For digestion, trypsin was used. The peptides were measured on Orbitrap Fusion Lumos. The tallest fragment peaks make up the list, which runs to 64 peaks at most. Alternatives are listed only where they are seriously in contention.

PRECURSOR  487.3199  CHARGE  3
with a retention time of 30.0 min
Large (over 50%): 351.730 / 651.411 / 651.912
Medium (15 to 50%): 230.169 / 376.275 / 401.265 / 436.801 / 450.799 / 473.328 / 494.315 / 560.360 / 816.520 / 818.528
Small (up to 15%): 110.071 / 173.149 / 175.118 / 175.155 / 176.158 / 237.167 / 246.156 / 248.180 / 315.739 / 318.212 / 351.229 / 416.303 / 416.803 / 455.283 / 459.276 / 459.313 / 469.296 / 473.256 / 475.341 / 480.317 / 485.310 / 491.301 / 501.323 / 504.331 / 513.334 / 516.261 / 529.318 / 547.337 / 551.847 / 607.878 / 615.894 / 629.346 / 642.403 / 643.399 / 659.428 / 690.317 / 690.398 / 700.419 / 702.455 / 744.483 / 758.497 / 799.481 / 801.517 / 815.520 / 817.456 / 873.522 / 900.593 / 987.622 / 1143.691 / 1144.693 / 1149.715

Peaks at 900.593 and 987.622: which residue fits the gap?
For a gap of 87.029, the match is serine (S), with residue mass 87.032.

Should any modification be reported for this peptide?
Yes, it bears a TMT 6/10/11-plex tag on the N-terminus, a TMT 6/10/11-plex tag on K4 and a TMT 6/10/11-plex tag on K7.

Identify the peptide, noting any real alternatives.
{"[TMT6plex]-VDVK[TMT6plex]SPK[TMT6plex]": "90%"}

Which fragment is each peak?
{"y1+": 376.275, "y2+": 473.328, "y2++": 237.167, "y3+": 560.360, "y4++": 459.313, "b4+": 900.593, "b4++": 450.799, "b5+": 987.622, "b5++": 494.315, "b5-H2O++": 485.310, "tag ion": 230.169}